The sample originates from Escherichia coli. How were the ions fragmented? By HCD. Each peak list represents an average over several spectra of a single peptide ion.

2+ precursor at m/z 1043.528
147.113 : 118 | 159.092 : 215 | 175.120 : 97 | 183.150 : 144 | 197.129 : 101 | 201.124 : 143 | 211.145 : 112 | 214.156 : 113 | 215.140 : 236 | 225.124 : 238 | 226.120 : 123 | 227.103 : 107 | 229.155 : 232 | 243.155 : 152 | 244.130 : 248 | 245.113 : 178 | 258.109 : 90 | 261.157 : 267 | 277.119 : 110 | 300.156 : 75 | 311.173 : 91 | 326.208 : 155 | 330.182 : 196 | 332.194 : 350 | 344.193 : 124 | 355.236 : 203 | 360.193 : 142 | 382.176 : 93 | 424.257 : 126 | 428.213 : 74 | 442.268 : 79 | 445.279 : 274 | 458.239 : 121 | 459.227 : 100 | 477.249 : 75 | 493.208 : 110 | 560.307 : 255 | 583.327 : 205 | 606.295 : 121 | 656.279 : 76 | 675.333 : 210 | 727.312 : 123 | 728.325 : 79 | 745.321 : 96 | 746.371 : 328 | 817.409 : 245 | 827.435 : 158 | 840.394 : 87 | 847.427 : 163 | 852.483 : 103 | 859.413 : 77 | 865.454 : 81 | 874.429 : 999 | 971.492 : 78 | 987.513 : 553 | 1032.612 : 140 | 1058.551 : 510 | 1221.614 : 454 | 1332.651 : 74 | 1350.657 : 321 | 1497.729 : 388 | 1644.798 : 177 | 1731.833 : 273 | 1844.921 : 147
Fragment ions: y1 147.113, y2 261.157, y3 332.194, y4 445.279, y5 560.307, y6 675.333, y7 746.371, y8 817.409, y9 874.429, y10 987.513, y11 1058.551, y12 1221.614, y13 1350.657, y14 1497.729, y15 1644.798, y16 1731.833, y17 1844.921, b3 355.236, b4 442.268, b7 865.454, y2-17 244.130, y13-18 1332.651, b2-17 225.124, b4-18 424.257, a2 214.156, IS internal 201.124, AAD internal 258.109, FE internal 277.119, DIA internal 300.156, SFF internal 382.176
Possible peptides:
- LQISFFEYALGAADDIANK, 99%
Chemical formula: C96H144N22O30
Share of listed intensity explained: 63%
Backbone bonds with an ion: 17 of 18
Residues the ladder does not order: L1-Q2